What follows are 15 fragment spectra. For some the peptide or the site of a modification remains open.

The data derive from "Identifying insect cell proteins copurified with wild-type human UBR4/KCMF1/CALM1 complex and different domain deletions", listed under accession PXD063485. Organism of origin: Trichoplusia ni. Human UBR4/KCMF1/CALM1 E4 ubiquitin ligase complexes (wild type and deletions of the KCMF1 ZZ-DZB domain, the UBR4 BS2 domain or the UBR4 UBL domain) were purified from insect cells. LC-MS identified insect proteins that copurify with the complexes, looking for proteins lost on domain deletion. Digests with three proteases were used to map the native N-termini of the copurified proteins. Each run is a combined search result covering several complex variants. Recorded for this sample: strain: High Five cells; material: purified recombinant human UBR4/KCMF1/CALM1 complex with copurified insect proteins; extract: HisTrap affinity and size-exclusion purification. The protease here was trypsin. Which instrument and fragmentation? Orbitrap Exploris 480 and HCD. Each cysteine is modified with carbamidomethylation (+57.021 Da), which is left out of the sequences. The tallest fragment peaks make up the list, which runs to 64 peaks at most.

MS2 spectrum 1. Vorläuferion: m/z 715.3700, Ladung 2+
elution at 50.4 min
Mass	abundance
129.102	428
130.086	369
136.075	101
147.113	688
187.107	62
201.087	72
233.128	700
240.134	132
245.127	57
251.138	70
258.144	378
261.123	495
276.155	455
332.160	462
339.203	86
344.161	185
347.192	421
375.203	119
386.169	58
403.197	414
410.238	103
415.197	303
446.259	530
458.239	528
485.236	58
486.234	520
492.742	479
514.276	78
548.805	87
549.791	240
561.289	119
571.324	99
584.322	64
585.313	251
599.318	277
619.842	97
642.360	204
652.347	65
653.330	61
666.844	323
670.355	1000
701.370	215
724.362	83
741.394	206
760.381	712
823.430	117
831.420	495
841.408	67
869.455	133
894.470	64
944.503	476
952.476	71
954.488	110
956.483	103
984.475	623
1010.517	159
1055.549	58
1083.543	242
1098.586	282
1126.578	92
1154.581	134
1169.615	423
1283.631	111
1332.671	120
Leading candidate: unidentified

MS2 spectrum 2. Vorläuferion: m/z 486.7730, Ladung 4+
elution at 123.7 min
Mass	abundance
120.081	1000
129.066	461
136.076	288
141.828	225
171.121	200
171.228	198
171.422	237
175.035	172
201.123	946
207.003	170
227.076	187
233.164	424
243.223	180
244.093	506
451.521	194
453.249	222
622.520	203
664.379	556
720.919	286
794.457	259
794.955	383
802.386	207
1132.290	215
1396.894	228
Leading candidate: GADIFIEALARLNHYLK
Estimated confidence: highly likely, 90%
Annotation: immonium F at 120.081 | y11(2+) at 664.379 | b3 at 244.093 | b2 at 129.066 | y13(2+) isotope at 794.955 | immonium Y at 136.076 | y12(2+) at 720.919 | y13(2+) at 794.457

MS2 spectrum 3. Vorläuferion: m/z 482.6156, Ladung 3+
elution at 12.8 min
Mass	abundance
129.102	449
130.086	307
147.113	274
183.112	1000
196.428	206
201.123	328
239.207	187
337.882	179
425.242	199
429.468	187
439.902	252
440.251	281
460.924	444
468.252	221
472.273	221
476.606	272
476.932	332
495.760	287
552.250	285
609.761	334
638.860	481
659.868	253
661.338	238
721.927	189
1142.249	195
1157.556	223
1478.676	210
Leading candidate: not identified

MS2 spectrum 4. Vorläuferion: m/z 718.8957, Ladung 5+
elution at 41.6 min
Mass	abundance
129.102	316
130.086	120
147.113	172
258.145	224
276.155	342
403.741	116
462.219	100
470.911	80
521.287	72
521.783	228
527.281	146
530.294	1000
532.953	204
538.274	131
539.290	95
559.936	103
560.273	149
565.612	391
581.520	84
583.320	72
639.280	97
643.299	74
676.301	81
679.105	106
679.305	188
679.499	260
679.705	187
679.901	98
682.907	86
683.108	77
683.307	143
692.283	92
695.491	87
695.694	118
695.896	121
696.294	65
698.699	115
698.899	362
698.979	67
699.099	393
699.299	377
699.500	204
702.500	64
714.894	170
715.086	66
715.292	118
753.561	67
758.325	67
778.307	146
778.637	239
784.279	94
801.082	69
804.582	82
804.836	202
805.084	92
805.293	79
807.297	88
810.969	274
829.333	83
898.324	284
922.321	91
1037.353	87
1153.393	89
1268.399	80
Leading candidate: unknown

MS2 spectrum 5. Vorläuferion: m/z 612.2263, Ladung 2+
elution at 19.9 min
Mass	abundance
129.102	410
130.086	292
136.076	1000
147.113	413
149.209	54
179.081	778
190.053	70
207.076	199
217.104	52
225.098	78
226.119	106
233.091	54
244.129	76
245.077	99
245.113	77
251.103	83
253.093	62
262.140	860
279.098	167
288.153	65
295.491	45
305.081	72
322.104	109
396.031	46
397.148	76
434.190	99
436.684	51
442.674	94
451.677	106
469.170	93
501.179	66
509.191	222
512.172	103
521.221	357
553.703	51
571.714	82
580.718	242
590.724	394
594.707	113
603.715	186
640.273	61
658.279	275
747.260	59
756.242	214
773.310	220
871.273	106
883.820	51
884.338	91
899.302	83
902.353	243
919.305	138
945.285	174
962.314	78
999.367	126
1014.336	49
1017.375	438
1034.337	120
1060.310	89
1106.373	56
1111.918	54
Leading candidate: no confident match

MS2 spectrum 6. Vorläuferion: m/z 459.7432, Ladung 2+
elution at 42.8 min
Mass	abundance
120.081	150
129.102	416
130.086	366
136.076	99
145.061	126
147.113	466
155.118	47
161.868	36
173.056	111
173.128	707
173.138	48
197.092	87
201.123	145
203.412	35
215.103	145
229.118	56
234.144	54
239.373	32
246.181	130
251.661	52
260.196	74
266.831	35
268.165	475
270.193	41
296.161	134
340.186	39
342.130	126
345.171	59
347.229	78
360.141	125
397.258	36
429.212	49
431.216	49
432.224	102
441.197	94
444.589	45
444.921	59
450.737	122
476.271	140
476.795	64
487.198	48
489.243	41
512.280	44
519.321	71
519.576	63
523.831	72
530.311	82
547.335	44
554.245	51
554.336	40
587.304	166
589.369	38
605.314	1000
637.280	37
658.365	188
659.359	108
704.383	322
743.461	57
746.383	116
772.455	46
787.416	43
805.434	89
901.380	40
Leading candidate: (ac)-ATVEETVK
Estimated confidence: almost certain, 99%
Annotation: y5 at 605.314 | internal TV-28 at 173.128 | y1 at 147.113 | y1-18 at 129.102 | y1-17 at 130.086 | y6 at 704.383 | y5-18 at 587.304 | internal TV at 201.123 | b2 at 215.103 | y4 at 476.271 | b3-18 at 296.161 | y2 at 246.181 | internal EET-18 at 342.130 | internal EET at 360.141 | p-18(2+) at 450.737 | y7 at 805.434 | b2-18 at 197.092 | y3 at 347.229 | internal VE at 229.118 | b5-18 at 554.245 | y7-18 at 787.416

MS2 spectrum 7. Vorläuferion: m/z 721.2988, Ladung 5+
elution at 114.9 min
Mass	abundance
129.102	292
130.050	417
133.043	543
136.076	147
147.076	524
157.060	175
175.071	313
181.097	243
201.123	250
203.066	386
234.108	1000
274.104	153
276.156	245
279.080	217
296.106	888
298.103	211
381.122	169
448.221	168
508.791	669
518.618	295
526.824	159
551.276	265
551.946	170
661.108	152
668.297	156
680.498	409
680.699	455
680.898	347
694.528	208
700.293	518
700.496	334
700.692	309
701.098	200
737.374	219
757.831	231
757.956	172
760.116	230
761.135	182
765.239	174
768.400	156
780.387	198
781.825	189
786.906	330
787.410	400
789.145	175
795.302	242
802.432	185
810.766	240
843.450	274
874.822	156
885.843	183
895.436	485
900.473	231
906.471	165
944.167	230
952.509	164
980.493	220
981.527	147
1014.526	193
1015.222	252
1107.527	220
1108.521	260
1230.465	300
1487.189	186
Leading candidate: no reliable match

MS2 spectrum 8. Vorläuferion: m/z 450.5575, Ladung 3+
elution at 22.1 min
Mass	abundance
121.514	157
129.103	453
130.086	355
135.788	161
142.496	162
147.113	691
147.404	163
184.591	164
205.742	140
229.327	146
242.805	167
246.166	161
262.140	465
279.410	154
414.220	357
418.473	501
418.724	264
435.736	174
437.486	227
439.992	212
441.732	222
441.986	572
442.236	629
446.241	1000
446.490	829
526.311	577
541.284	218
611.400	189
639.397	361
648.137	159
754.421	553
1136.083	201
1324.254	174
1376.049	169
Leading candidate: no confident match

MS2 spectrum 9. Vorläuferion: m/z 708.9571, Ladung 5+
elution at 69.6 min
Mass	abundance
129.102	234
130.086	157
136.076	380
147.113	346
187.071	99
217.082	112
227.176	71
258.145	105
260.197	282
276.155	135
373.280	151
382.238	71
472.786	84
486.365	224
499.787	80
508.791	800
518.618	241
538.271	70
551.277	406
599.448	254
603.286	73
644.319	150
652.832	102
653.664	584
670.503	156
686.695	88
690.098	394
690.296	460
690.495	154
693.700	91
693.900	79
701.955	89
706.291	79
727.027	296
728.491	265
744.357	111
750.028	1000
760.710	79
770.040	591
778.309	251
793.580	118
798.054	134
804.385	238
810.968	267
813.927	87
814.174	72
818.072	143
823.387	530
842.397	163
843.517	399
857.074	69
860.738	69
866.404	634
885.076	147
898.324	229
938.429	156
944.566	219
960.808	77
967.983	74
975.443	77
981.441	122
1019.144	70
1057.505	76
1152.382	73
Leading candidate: SSDPRVVPVTSRHRDEDQADYGETDEILIIK
Estimated confidence: highly likely, 90%
Annotation: b20(3+) at 750.028 | b23(3+) at 866.404 | b22(3+) at 823.387 | y7 at 843.517 | immonium Y at 136.076 | y1 at 147.113 | y2 at 260.197 | y6 at 728.491 | y5 at 599.448 | b21(3+) at 804.385 | y1-18 at 129.102 | y4 at 486.365 | y8 at 944.566 | y1-17 at 130.086 | b25(3+) at 938.429 | y3 at 373.280 | b26(3+) at 981.441 | internal TD at 217.082 | internal AD at 187.071 | y8(2+) at 472.786 | y17-17(2+) at 975.443 | internal IL at 227.176 | b27(3+) at 1019.144

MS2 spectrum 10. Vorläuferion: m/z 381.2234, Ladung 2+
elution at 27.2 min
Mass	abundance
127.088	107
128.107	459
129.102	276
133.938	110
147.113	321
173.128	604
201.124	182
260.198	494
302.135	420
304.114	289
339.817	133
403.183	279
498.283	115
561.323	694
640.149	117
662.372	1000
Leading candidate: VTSDVIK
Estimated confidence: highly likely, 90%
Annotation: y6 at 662.372 | y5 at 561.323 | a2 at 173.128 | y2 at 260.198 | internal SDV at 302.135 | y1 at 147.113 | internal TSD at 304.114 | b4 at 403.183 | y1-18 at 129.102 | b2 at 201.124

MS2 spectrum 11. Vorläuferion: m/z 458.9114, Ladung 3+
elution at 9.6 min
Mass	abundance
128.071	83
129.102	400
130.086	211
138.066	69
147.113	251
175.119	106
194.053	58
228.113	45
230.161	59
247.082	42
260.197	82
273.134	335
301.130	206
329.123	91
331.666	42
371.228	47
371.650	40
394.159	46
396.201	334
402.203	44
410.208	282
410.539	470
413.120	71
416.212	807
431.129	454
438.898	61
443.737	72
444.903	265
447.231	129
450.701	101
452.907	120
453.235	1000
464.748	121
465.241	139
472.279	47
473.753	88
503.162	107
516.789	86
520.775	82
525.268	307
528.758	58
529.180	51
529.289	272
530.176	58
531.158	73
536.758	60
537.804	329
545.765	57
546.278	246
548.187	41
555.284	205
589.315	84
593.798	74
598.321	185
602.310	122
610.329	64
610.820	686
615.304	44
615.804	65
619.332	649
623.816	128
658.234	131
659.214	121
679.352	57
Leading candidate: HYMARQERRK
Estimated confidence: highly likely, 85%
Annotation: p-17(3+) at 453.235 | y9-17(2+) at 610.820 | y9(2+) at 619.332 | y1-18 at 129.102 | a2 at 273.134 | y8(2+) at 537.804 | y8-17(2+) at 529.289 | y1 at 147.113 | y1-17 at 130.086 | b2 at 301.130 | p-18(3+) at 452.907 | y9-18(2+) at 610.329 | b8(2+) at 536.758 | y3(2+) at 230.161 | y7(2+) at 472.279

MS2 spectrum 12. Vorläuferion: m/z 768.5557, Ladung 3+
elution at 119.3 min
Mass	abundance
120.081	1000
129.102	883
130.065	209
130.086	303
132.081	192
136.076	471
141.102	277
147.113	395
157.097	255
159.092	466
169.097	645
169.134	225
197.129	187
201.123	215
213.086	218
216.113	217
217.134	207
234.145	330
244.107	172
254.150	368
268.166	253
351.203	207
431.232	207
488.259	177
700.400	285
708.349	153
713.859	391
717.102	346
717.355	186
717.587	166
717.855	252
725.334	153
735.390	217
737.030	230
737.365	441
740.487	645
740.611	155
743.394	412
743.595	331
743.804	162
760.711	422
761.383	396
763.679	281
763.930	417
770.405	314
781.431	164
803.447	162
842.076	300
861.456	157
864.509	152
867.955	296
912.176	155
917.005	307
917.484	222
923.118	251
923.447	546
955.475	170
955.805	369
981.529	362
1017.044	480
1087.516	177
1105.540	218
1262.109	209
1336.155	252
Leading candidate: none found

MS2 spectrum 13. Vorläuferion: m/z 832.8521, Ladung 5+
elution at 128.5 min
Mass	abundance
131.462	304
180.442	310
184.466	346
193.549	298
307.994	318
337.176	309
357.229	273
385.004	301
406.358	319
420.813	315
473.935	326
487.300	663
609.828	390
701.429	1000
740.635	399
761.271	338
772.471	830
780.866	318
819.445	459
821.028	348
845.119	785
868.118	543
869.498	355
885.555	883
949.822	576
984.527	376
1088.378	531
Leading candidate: not identified

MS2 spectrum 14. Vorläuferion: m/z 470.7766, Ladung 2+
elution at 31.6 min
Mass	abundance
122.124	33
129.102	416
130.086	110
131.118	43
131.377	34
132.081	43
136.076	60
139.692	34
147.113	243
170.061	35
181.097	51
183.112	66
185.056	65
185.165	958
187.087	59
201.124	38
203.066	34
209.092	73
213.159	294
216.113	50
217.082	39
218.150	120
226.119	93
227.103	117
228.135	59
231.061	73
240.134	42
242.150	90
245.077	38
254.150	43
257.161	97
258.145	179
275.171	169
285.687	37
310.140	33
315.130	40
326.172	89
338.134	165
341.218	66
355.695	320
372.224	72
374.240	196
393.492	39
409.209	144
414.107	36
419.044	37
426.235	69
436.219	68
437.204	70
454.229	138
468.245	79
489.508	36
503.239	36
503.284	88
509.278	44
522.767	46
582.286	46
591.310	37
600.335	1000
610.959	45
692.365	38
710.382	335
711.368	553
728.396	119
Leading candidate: VIQPEVQK
Estimated confidence: highly likely, 95%
Annotation: y5 at 600.335 | a2 at 185.165 | y6-17 at 711.368 | y1-18 at 129.102 | y6-18 at 710.382 | y6-18(2+) at 355.695 | b2 at 213.159 | y1 at 147.113 | y3 at 374.240 | y2-17 at 258.145 | y2 at 275.171 | internal QPEV at 454.229 | y6 at 728.396 | internal PE at 227.103 | y1-17 at 130.086 | y2-18 at 257.161 | internal QP at 226.119 | internal IQ at 242.150 | internal PEV at 326.172 | y4 at 503.284 | internal IQPE at 468.245 | internal PE-18 at 209.092 | b3 at 341.218 | internal VQ at 228.135

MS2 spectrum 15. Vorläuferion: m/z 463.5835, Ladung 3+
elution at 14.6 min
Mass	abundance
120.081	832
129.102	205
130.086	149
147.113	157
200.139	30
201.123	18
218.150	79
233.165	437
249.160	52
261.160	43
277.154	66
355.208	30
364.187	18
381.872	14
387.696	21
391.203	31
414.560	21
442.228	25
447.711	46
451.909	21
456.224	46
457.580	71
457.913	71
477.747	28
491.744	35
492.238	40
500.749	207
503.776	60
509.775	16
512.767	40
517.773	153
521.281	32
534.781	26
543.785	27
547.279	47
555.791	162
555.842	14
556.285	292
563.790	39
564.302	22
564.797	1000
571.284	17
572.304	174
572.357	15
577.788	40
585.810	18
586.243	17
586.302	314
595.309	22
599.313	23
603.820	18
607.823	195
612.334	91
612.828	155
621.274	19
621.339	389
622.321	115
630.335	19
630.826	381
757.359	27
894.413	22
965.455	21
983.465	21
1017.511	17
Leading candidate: FISASRRSEHAK
Estimated confidence: highly likely, 95%
Annotation: y10(2+) at 564.797 | immonium F at 120.081 | a2 at 233.165 | y11(2+) at 621.339 | b10(2+) at 586.302 | y10-17(2+) at 556.285 | y1-18 at 129.102 | y10-18(2+) at 555.791 | y1 at 147.113 | y11-17(2+) at 612.828 | b9(2+) at 517.773 | y1-17 at 130.086 | y11-18(2+) at 612.334 | y2 at 218.150 | p-17(3+) at 457.913 | p-18(3+) at 457.580 | b2 at 261.160 | b10-17(2+) at 577.788 | y9-17(2+) at 512.767 | y9(2+) at 521.281 | y2-18 at 200.139 | y3 at 355.208 | y11(3+) at 414.560 | y2-17 at 201.123 | b9-17 at 1017.511 | y5 at 571.284